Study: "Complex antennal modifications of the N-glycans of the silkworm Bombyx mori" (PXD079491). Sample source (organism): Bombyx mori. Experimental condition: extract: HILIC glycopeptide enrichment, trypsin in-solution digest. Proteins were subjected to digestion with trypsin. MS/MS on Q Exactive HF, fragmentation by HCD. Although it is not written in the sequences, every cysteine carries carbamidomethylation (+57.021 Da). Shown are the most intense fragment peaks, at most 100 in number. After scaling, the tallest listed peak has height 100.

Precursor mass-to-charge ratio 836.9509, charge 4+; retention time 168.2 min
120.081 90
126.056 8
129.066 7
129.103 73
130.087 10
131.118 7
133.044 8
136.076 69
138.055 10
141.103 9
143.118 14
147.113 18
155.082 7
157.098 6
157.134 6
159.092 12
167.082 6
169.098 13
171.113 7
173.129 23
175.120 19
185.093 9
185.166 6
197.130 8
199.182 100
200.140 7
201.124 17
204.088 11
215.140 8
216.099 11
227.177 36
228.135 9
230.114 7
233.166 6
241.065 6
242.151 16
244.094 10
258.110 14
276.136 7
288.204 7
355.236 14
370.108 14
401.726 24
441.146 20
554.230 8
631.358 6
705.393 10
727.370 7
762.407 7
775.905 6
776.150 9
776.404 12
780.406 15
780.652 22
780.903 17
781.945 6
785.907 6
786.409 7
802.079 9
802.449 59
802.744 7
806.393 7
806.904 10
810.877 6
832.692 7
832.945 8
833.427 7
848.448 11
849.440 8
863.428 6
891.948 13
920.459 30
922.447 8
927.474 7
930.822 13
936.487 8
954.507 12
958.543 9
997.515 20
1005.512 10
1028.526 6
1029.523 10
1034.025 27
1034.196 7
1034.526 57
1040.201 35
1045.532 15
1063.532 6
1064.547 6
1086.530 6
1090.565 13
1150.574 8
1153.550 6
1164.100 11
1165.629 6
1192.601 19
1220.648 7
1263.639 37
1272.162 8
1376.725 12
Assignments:
mz,ion
175.120,y1 +R
705.393,y7
802.449,y8 +P
401.726,y8(2+)
1045.532,y10 +NE
1192.601,y11 +F
1263.639,y12 +A
1376.725,y13 +I
785.907,y15(2+) +GH
891.948,y17(2+) +PD
920.459,y18(2+) +G
1005.512,y20(2+) +GI
1034.025,y21(2+) +G
1090.565,y22(2+) +I
1164.100,y23(2+) +F
776.404,y23(3+)
1220.648,y24(2+) +L
930.822,y28(3+)
954.507,y29(3+) +A
997.515,y30(3+) +E
1040.201,y31(3+) +Q
780.406,y31(4+)
227.177,b2 +LI
355.236,b3 +Q
781.945,b16(2+)
1272.162,b25(2+)
848.448,b25(3+)
631.358,b12-NH3(2+)
199.182,a2
832.692,prec-NH3(4+)
129.066,int(AG)
129.103,int(GV-CO)
143.118,int(IG-CO)
155.082,int(GP)
157.098,int(GV)
171.113,int(IG)
173.129,int(SL-CO)
201.124,int(SL)
216.099,int(NE-CO)
228.135,int(IGG)
230.114,int(QE-CO)
242.151,int(IQ)
244.094,int(NE)
258.110,int(QE)
120.081,immonium F
780.652,y31(4+) isotope
780.903,y31(4+) 2nd isotope
786.409,y15(2+) isotope
832.945,prec-NH3(4+) isotope
1034.526,y21(2+) isotope
Best match: LIQEAGGVHLFIGGIGPDGHIAFNEPGSSLVSR (very strong, 99%)
Modified residues: none
Elemental formula: C150H234N42O45
Intensity explained: 68%